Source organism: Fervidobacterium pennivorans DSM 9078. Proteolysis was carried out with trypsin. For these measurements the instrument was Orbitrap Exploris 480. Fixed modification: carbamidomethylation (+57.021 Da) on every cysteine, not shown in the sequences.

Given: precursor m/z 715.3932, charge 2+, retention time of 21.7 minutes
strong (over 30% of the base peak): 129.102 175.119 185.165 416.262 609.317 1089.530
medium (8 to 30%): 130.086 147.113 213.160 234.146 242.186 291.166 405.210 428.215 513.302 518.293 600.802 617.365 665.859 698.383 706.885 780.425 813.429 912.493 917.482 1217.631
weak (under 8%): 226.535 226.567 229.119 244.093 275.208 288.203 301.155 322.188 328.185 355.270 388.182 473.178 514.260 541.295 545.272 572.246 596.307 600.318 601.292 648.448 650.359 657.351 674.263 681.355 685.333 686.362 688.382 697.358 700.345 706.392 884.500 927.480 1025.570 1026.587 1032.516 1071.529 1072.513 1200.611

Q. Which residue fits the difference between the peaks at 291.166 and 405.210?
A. Peak-to-peak difference 114.044; matches asparagine (N), residue mass 114.043.

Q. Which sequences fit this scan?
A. VLKGDHYVLNGSK, probability 99%

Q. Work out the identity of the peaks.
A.
  129.102 y1-H2O
  130.086 y1-NH3
  147.113 y1
  185.165 a2
  213.160 b2
  234.146 y2
  242.186 int(LK)
  291.166 y3
  388.182 y4-NH3
  405.210 y4
  473.178 int(GDHY)
  513.302 b5
  518.293 y5
  545.272 y10 2+
  600.318 y11-H2O 2+
  600.802 y11-NH3 2+
  609.317 y11 2+
  617.365 y6
  650.359 b6
  657.351 y12-NH3 2+
  665.859 y12 2+
  706.392 precursor-H2O 2+
  706.885 precursor-NH3 2+
  780.425 y7
  813.429 b7
  884.500 a8
  912.493 b8
  917.482 y8
  1025.570 b9
  1032.516 y9
  1071.529 y10-H2O
  1072.513 y10-NH3
  1089.530 y10
  1200.611 y11-NH3
  1217.631 y11

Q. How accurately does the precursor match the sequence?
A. The m/z calculates to 715.3935, so the error is -0.5 ppm.